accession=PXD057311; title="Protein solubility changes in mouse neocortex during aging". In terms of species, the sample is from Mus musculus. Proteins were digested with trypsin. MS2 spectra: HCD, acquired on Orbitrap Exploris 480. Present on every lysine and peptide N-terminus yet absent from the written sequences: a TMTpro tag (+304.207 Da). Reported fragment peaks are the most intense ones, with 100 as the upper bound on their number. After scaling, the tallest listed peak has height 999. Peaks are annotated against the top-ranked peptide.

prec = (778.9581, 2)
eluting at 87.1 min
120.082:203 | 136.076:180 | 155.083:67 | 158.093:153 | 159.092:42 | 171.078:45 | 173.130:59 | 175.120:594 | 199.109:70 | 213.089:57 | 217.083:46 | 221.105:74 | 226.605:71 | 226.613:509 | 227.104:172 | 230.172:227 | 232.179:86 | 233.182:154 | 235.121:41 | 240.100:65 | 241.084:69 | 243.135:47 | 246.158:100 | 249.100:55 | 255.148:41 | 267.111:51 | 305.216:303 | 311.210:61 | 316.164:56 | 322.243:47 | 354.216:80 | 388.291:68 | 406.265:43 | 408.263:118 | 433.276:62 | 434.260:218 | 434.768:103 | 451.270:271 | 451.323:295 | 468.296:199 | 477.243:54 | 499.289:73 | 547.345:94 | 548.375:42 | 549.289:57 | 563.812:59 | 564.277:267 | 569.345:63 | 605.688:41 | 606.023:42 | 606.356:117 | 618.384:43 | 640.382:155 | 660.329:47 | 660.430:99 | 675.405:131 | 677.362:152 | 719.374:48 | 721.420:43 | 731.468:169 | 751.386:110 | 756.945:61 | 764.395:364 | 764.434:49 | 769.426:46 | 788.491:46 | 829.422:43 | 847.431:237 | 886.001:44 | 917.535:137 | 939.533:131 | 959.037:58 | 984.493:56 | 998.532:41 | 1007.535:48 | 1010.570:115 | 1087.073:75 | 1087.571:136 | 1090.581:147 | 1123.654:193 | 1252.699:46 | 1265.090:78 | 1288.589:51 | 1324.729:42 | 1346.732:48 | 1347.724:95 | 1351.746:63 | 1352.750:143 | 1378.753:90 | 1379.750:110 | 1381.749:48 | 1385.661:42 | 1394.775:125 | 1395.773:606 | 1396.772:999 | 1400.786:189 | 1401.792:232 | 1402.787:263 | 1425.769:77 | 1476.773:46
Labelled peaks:
  158.093 y1-NH3
  175.120 y1
  305.216 whole tag
  354.216 y3-NH3
  406.265 a1
  434.260 b1
  451.270 y4-NH3
  468.296 y4
  547.345 b2
  569.345 y5
  618.384 b3
  640.382 y6
  675.405 b4
  769.426 y7
  788.491 b5
  917.535 b6
  939.533 y9
  1010.570 y10
  1123.654 y11
Top candidate: EIAGLEATPPVR 0.99
PTMs: only the fixed ones
Precursor error: +7.8 ppm
Source protein: Inactive tyrosine-protein kinase PEAK1 (Peak1, Q69Z38)
Location: 156-167
Neutral mass: 1555.902 Da
Stretches of unproven order: P9-V11